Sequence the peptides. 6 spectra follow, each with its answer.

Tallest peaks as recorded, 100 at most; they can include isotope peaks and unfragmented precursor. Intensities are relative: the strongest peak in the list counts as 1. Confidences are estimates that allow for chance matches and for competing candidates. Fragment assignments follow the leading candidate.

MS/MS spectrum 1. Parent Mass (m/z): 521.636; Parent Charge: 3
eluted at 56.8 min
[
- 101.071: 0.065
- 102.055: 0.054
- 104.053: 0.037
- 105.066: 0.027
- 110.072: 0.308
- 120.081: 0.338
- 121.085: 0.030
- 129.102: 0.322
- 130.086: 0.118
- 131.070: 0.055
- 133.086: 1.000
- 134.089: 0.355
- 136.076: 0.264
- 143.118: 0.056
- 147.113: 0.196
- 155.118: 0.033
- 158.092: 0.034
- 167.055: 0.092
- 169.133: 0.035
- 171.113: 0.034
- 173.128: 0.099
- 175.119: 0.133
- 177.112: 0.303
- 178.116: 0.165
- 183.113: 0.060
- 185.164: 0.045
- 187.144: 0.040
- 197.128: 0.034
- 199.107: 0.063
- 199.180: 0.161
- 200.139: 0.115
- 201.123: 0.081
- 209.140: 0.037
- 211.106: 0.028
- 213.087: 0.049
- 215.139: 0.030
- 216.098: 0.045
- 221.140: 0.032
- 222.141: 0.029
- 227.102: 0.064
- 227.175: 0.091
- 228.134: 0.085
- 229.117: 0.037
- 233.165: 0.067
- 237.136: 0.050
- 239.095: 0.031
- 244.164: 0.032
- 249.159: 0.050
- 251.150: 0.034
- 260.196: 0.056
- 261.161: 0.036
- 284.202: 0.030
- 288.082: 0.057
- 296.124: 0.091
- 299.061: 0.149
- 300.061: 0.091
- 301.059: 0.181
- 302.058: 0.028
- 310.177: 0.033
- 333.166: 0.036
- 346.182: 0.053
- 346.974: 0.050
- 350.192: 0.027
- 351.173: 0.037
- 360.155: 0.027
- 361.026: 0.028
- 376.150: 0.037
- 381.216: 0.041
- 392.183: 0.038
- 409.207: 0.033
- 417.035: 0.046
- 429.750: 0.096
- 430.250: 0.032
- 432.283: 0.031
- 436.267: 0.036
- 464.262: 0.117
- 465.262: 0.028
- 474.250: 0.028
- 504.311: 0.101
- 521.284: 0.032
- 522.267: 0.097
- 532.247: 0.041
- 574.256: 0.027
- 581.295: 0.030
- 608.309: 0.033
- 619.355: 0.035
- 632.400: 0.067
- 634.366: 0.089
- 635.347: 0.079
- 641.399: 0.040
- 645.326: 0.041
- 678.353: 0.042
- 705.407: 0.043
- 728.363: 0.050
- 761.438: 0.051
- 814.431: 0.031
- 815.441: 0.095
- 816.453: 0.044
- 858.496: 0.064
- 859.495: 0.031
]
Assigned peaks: 147.113 [y1]; 260.196 [y2]; 432.283 [y4]; 632.400 [y6]; 761.438 [y7]; 858.496 [y8]; 429.750 [y8++]; 237.136 [b2]; 351.173 [b3]; 464.262 [b4]; 634.366 [b6]; 705.407 [b7]; 129.102 [y1-H2O]; 130.086 [y1-NH3]; 333.166 [b3-H2O]; 209.140 [a2]; 436.267 [a4]; 102.055 [Imm-E]; 110.072 [Imm-H]; 430.250 [y8++ 13C]; 465.262 [b4 13C]; 859.495 [y8 13C]
Proposed sequence: HVNLLGAPETVATIK
Probability: 0.99
Modifications: none; Chemical formula: C70H119N19O21; Bond coverage: 10 of 14; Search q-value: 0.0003; Neutral mass: 1561.886 Da

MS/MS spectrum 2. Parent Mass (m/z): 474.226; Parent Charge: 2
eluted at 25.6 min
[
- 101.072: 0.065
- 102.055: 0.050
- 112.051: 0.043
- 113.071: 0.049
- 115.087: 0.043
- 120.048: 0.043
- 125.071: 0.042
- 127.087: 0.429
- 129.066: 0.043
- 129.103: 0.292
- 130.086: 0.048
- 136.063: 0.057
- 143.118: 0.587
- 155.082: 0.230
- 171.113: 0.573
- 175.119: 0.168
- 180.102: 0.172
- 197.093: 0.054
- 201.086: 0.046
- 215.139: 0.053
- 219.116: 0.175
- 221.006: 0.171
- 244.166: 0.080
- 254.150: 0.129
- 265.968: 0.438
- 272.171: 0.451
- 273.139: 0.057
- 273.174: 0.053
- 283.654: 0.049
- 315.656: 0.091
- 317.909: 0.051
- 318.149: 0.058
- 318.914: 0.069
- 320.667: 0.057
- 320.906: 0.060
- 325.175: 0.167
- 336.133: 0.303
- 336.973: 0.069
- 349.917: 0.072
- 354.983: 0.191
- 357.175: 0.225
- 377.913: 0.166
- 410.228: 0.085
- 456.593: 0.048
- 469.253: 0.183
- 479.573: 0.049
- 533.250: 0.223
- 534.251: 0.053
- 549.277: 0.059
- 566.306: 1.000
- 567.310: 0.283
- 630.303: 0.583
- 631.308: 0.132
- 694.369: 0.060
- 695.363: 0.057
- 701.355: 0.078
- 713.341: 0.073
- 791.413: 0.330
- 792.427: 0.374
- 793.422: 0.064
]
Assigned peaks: 175.119 [y1]; 533.250 [y4]; 630.303 [y5]; 315.656 [y5++]; 171.113 [b2]; 318.149 [b3]; 469.253 [y4-CH4SO]; 566.306 [y5-CH4SO]; 283.654 [y5-CH4SO++]; 713.341 [y6-CH4SO]; 254.150 [b3-CH4SO]; 143.118 [a2]; 534.251 [y4 13C]; 567.310 [y5-CH4SO 13C]; 631.308 [y5 13C]
Proposed sequence: GIM(+15.99)PPNM(+15.99)R
Probability: 0.95
Modifications: oxidation on M3 and oxidation on M7; Chemical formula: C38H66N12O12S2; Bond coverage: 4 of 7; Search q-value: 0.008; Neutral mass: 946.437 Da

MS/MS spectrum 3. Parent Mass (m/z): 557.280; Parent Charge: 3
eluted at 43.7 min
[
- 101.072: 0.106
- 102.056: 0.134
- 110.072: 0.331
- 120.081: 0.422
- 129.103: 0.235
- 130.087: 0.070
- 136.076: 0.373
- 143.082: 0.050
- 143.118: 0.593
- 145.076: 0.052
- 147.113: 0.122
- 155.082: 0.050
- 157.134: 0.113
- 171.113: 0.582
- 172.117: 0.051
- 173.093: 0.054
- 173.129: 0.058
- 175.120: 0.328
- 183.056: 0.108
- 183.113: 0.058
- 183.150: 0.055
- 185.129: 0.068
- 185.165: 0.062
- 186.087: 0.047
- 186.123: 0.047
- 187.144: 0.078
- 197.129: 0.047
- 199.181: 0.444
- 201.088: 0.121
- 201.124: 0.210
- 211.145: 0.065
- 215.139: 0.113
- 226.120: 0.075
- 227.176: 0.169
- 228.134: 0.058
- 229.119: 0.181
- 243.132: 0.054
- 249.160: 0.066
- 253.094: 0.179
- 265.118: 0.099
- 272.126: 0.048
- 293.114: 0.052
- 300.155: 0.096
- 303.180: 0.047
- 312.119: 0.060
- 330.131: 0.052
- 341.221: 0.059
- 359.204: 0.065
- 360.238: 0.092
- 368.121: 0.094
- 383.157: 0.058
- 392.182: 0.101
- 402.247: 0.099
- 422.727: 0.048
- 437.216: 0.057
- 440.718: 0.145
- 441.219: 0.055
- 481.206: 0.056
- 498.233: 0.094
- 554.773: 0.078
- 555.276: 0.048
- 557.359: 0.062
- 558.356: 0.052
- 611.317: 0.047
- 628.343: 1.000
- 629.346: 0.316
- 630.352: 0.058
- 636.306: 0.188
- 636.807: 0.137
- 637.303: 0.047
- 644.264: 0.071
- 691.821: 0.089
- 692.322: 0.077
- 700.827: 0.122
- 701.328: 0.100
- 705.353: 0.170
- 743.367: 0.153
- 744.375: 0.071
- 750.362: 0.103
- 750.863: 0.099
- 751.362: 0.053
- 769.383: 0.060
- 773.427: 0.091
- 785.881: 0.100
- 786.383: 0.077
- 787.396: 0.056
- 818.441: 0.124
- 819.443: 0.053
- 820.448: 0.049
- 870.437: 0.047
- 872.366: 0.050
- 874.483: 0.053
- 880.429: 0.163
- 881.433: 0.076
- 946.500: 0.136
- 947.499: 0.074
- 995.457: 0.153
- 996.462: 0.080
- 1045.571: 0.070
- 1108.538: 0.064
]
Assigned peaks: 175.120 [y1]; 303.180 [y2]; 402.247 [y3]; 628.343 [y5]; 743.367 [y6]; 880.429 [y7]; 440.718 [y7++]; 995.457 [y8]; 498.233 [y8++]; 1108.538 [y9]; 554.773 [y9++]; 636.306 [y10++]; 700.827 [y11++]; 750.362 [y12++]; 785.881 [y13++]; 171.113 [b2]; 611.317 [y5-NH3]; 691.821 [y11-H2O++]; 143.118 [a2]; 201.124 [internal VE-CO]; 228.134 [internal VQ]; 229.119 [internal VE]; 253.094 [internal DH]; 265.118 [internal EY-CO]; 293.114 [internal EY]; 300.155 [internal AVE]; 368.121 [internal DHD]; 392.182 [internal VEY]; 481.206 [internal LDHD]; 101.072 [Imm-Q]; 102.056 [Imm-E]; 110.072 [Imm-H]; 136.076 [Imm-Y]; 172.117 [b2 13C]; 441.219 [y7++ 13C]; 555.276 [y9++ 13C]; 629.346 [y5 13C]; 630.352 [y5 13C2]; 636.807 [y10++ 13C]; 637.303 [y10++ 13C2]; 692.322 [y11-H2O++ 13C]; 701.328 [y11++ 13C]; 744.375 [y6 13C]; 750.863 [y12++ 13C]; 751.362 [y12++ 13C2]; 786.383 [y13++ 13C]; 881.433 [y7 13C]; 996.462 [y8 13C]
Proposed sequence: VAVEYLDHDPEVQR
Probability: 0.99
Modifications: none; Chemical formula: C73H112N20O25; Bond coverage: 12 of 13; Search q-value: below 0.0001; Neutral mass: 1668.818 Da

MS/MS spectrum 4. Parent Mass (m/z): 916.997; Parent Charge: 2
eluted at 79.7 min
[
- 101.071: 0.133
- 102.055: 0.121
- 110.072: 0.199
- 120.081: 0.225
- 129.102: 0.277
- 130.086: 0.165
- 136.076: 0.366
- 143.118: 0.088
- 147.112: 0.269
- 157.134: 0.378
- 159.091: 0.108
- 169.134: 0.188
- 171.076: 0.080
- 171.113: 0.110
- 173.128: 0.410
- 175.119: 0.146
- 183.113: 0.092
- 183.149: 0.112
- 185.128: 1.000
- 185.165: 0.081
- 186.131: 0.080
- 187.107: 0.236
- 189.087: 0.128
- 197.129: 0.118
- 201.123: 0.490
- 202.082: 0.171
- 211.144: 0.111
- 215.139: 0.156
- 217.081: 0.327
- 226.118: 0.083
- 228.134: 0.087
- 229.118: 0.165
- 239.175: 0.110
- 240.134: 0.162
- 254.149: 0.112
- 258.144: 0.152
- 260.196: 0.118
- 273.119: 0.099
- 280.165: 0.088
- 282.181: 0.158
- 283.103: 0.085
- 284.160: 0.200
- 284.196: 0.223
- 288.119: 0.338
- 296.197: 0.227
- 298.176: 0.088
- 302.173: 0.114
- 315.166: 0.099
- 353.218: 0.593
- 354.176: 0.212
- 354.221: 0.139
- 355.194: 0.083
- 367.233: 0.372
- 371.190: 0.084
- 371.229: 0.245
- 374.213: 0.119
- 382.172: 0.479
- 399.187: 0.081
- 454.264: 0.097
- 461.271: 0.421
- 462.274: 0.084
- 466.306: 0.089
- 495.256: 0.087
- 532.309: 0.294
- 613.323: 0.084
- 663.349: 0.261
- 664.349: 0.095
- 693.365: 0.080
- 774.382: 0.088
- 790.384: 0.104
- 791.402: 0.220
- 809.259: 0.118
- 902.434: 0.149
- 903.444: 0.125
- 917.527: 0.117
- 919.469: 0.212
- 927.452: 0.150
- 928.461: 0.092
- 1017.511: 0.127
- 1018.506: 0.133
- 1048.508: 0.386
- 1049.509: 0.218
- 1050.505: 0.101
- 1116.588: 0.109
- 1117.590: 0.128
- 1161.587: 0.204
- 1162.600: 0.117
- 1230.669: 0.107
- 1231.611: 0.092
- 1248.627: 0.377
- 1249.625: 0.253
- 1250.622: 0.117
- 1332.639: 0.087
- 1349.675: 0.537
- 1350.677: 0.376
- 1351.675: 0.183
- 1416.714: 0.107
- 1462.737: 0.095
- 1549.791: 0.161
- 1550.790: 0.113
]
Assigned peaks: 147.112 [y1]; 260.196 [y2]; 461.271 [y4]; 532.309 [y5]; 663.349 [y6]; 791.402 [y7]; 919.469 [y8]; 1048.508 [y9]; 1161.587 [y10]; 1248.627 [y11]; 1349.675 [y12]; 1549.791 [y14]; 185.128 [b2]; 284.196 [b3]; 371.229 [b4]; 129.102 [y1-H2O]; 130.086 [y1-NH3]; 774.382 [y7-NH3]; 902.434 [y8-NH3]; 1332.639 [y12-NH3]; 353.218 [b4-H2O]; 466.306 [b5-H2O]; 157.134 [a2]; 240.134 [internal AVS-H2O]; 258.144 [internal AVS]; 273.119 [internal ASN]; 284.160 [internal SIT-H2O]; 302.173 [internal SIT]; 315.166 [internal SNL]; 371.190 [internal LEQ]; 101.071 [Imm-Q]; 102.055 [Imm-E]; 186.131 [b2 13C]; 354.221 [b4-H2O 13C]; 462.274 [y4 13C]; 664.349 [y6 13C]; 903.444 [y8-NH3 13C]; 1049.509 [y9 13C]; 1050.505 [y9 13C2]; 1162.600 [y10 13C]; 1249.625 [y11 13C]; 1250.622 [y11 13C2]; 1350.677 [y12 13C]; 1351.675 [y12 13C2]; 1550.790 [y14 13C]
Proposed sequence: LAVSITSLEQQMASNLK
Probability: 0.99
Modifications: none; Chemical formula: C78H137N21O27S; Bond coverage: 14 of 16; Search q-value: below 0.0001; Neutral mass: 1831.979 Da

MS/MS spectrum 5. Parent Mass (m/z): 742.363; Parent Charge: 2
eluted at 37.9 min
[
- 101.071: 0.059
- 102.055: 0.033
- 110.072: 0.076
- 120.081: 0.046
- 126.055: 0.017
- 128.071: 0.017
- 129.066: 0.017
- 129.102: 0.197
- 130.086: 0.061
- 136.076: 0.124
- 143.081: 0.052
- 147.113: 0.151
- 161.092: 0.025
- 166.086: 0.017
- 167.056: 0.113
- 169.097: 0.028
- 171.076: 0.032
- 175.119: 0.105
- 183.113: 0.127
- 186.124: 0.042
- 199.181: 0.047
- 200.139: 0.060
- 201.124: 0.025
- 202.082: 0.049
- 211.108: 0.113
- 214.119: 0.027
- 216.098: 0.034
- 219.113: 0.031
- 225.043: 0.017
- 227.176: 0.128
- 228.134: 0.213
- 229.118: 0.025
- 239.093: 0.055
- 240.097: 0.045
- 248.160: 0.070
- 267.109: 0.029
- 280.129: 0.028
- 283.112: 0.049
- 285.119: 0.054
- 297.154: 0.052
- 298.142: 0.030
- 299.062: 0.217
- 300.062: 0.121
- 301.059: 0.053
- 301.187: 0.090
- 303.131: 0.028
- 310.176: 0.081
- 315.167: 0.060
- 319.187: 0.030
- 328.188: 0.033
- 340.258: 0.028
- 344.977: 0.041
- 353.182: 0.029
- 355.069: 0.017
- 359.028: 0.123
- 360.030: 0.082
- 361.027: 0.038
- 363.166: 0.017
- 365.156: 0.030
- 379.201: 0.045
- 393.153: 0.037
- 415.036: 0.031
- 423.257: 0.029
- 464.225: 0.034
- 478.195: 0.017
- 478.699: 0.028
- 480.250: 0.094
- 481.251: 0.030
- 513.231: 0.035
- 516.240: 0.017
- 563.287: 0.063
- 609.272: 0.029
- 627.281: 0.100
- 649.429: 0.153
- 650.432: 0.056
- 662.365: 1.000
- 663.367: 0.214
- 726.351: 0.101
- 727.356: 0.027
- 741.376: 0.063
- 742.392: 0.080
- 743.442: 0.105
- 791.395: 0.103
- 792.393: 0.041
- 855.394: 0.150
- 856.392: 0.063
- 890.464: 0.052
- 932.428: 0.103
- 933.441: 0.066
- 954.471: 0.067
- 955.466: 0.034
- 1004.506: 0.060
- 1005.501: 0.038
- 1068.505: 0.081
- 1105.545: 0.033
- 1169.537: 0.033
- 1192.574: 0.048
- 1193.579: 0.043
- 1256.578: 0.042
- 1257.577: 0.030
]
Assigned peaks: 147.113 [y1]; 248.160 [y2]; 379.201 [y3]; 480.250 [y4]; 627.281 [y5]; 726.351 [y6]; 855.394 [y7]; 954.471 [y8]; 1068.505 [y9]; 1256.578 [y11]; 228.134 [b2]; 315.167 [b3]; 129.102 [y1-H2O]; 130.086 [y1-NH3]; 563.287 [y5-CH4SO]; 609.272 [y5-H2O]; 791.395 [y7-CH4SO]; 890.464 [y8-CH4SO]; 1004.506 [y9-CH4SO]; 211.108 [b2-NH3]; 297.154 [b3-H2O]; 298.142 [b3-NH3]; 513.231 [b5-NH3]; 200.139 [a2]; 285.119 [internal NST-H2O]; 303.131 [internal NST]; 310.176 [internal VEV-H2O]; 328.188 [internal VEV]; 102.055 [Imm-E]; 481.251 [y4 13C]; 727.356 [y6 13C]; 792.393 [y7-CH4SO 13C]; 856.392 [y7 13C]; 955.466 [y8 13C]; 1005.501 [y9-CH4SO 13C]; 1257.577 [y11 13C]
Proposed sequence: LNSTNVEVM(+15.99)TMTK
Probability: 0.99
Modifications: oxidation on M9; Chemical formula: C60H106N16O23S2; Bond coverage: 11 of 12; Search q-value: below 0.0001; Neutral mass: 1482.711 Da

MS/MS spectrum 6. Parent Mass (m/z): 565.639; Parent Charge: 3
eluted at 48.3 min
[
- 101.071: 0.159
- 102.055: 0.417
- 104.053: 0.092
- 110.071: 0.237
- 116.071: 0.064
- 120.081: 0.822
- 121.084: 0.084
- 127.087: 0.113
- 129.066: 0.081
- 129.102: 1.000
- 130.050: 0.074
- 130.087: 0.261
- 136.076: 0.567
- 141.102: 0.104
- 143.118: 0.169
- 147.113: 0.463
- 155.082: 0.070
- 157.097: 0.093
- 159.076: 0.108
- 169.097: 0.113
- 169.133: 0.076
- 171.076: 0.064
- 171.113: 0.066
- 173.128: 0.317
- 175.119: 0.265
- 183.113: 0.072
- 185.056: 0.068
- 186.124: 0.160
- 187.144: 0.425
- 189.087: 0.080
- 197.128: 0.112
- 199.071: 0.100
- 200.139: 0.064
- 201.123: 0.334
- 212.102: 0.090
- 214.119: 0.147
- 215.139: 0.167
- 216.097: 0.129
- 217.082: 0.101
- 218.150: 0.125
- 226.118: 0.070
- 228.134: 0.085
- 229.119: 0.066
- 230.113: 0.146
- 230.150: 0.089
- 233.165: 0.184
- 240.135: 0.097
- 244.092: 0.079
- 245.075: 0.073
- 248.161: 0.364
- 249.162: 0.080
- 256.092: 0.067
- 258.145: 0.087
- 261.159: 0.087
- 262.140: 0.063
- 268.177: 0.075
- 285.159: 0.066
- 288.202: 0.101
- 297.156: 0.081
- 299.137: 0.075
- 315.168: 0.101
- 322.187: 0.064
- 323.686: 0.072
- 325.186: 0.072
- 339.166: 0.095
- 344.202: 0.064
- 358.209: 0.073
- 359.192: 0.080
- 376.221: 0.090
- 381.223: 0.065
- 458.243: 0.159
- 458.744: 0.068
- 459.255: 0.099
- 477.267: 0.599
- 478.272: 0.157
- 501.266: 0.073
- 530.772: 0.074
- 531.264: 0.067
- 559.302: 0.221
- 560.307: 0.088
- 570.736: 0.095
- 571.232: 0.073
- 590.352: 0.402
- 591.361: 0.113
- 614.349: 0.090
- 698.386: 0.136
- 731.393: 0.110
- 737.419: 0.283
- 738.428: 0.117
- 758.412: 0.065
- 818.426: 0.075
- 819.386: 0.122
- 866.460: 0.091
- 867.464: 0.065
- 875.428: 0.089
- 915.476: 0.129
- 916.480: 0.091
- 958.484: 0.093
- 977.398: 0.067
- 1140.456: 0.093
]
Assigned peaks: 147.113 [y1]; 248.161 [y2]; 376.221 [y3]; 477.267 [y4]; 590.352 [y5]; 737.419 [y6]; 866.460 [y7]; 129.102 [b2++]; 501.266 [b4]; 614.349 [b5]; 958.484 [b8]; 130.087 [y1-NH3]; 230.150 [y2-H2O]; 116.071 [y2-NH3++]; 358.209 [y3-H2O]; 359.192 [y3-NH3]; 459.255 [y4-H2O]; 101.071 [Imm-Q]; 102.055 [Imm-E]; 120.081 [Imm-F]; 121.084 [Imm-F 13C]; 249.162 [y2 13C]; 478.272 [y4 13C]; 738.428 [y6 13C]; 867.464 [y7 13C]
Proposed sequence: KKDEITNEFITQTK
Probability: 0.99
Modifications: none; Chemical formula: C74H123N19O26; Bond coverage: 10 of 13; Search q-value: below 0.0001; Neutral mass: 1693.895 Da

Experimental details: Source organism: Drosophila melanogaster. Digestion: trypsin. These are HCD spectra acquired on Q Exactive.